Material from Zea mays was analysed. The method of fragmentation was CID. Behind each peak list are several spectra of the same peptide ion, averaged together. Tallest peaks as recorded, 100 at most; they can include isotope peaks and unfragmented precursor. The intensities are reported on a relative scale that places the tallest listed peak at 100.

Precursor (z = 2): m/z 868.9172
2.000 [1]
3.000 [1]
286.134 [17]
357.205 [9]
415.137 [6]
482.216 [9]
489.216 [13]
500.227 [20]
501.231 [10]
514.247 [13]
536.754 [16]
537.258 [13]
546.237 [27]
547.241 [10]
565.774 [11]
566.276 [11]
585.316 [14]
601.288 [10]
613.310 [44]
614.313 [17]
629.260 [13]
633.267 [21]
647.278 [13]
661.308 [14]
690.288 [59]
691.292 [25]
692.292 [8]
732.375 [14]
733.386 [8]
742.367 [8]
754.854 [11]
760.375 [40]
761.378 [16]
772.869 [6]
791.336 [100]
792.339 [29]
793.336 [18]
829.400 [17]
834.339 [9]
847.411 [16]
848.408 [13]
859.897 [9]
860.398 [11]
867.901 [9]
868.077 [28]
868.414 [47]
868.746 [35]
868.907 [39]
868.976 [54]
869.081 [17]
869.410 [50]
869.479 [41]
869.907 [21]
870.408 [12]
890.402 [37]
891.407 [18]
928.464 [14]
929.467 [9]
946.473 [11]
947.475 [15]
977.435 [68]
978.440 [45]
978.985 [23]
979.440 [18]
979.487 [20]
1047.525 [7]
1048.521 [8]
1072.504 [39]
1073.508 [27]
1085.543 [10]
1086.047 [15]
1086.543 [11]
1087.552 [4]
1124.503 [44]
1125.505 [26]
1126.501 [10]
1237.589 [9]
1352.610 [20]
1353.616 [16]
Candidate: DLGVDLFSVTGSGPC[Carbamidomethyl]GR (very high, 99%)
Modified residues: carbamidomethylation on C15
Theoretical neutral mass: 1735.8199 Da
Share of listed intensity explained: 67%
Order not fixed by the main ion series: D1-L2, P14-R17
Fragment assignments: {"286.134": "b3", "482.216": "b5-H2O", "489.216": "y4", "500.227": "b5", "501.231": "b5 iso1", "546.237": "y5", "547.241": "y5 iso1", "585.316": "a6", "613.310": "b6", "614.313": "b6 iso1", "633.267": "y6", "690.288": "y7", "691.292": "y7 iso1", "692.292": "y7 iso2", "732.375": "a7", "733.386": "a7 iso1", "742.367": "b7-H2O", "754.854": "y15 2+", "760.375": "b7", "761.378": "b7 iso1", "791.336": "y8", "792.339": "y8 iso1", "793.336": "y8 iso2", "829.400": "b8-H2O", "847.411": "b8", "848.408": "b8 iso1", "859.897": "precursor-H2O 2+", "860.398": "precursor-NH3 2+", "868.907": "precursor 2+", "869.410": "precursor 2+ iso1", "869.907": "precursor 2+ iso2", "870.408": "precursor 2+ iso3", "890.402": "y9", "891.407": "y9 iso1", "928.464": "b9-H2O", "929.467": "b9-H2O iso1", "946.473": "b9", "977.435": "y10", "978.440": "y10 iso1", "979.440": "y10 iso2", "1047.525": "b10", "1048.521": "b10 iso1", "1124.503": "y11", "1125.505": "y11 iso1", "1126.501": "y11 iso2", "1237.589": "y12", "1352.610": "y13", "1353.616": "y13 iso1"}